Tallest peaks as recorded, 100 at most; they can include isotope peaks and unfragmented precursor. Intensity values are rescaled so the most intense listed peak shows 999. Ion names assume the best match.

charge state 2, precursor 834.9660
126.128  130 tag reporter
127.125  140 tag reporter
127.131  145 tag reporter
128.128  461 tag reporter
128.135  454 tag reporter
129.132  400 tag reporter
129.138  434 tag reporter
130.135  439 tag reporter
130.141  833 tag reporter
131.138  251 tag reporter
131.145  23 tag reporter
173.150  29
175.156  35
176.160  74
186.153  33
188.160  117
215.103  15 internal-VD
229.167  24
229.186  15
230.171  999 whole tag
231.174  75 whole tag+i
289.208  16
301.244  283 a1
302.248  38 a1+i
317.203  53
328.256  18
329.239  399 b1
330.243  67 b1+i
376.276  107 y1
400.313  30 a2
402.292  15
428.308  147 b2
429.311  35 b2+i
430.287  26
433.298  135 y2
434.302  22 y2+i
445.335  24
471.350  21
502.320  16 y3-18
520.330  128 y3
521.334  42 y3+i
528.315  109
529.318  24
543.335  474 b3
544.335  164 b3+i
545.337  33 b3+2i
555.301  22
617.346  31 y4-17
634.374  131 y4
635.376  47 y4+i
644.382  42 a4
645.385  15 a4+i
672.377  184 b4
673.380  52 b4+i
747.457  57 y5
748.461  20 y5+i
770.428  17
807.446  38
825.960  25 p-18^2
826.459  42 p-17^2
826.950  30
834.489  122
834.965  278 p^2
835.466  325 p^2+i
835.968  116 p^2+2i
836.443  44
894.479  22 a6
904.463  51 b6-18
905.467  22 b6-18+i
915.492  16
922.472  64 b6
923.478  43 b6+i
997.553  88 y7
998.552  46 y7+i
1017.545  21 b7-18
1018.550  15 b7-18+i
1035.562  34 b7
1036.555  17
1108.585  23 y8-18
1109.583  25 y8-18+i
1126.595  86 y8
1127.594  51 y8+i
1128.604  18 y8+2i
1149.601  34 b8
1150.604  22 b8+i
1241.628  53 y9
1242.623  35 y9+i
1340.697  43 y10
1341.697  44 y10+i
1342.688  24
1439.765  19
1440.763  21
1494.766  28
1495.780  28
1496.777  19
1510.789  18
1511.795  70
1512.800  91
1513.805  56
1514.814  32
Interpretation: (+229.16)-VVDEYSLNSGK(+229.16), very strong
PTMs: a TMT 6/10/11-plex tag on the N-terminus and a TMT 6/10/11-plex tag on K11 | Chemical formula: C68[13C]8H123N15[15N]2O24 | Theoretical neutral mass: 1667.9136 Da | Error: +2.3 ppm | Protein match: Hexokinase-1 (Hk1, P17710) | Organism: Mus musculus | Precursor neutral mass: 1667.917 Da | Stretches of unproven order: Y5-S6

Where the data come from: Sample origin: Mus musculus. Recorded for this sample: strain: C57BL/6 background; material: tibialis anterior muscle; health: mixed: healthy and Duchenne muscular dystrophy models; time: 16 weeks of age; multiplexed genotypes: wild type, mdx, mdx52 (3 mice each); fraction: IEF fraction 39. Protein cleavage by trypsin. The mass spectrometer used was Q Exactive, with HCD as the fragmentation method.